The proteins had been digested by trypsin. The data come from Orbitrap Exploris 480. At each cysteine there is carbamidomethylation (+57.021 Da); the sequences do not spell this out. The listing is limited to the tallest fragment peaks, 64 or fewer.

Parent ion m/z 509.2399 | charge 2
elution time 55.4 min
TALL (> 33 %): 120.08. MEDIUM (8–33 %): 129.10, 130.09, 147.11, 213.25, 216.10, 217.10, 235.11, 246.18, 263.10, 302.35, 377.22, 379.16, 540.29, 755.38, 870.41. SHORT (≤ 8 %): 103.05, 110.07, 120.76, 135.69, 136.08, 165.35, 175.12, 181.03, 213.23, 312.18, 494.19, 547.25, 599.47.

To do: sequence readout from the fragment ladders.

The precursor at m/z 509.2399 with charge 2+ has a neutral mass of 1016.465 Da.

Here is the y series, read from the C-terminus and starting from water plus a proton (19.018):
y1 147.11: +128.09 = K
y2 246.18: +99.07 = V
y3 377.22: +131.04 = M
y4 540.29: +163.07 = Y
y6 755.38: +215.09 = a mass that would fit N + T, or Q + S
y7 870.41: +115.03 = D
What remains between the final y ion and the whole peptide (MH+)? 147.06 = F

Combined: FD[215.09 Da]YMVK. These steps give only the mass of each gap.

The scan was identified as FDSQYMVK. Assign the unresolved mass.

215.09 = SQ (calculated 215.091)
Calculated mass 1016.464 Da; observed 1016.465 Da.

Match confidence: 99%
Assigned peaks:
147.11	y1
246.18	y2
377.22	y3
540.29	y4
755.38	y6
870.41	y7
263.10	b2
129.10	y1-18
130.09	y1-17
235.11	a2
216.10	SQ internal
379.16	SQY internal
494.19	DSQY internal
120.08	Imm-F
136.08	Imm-Y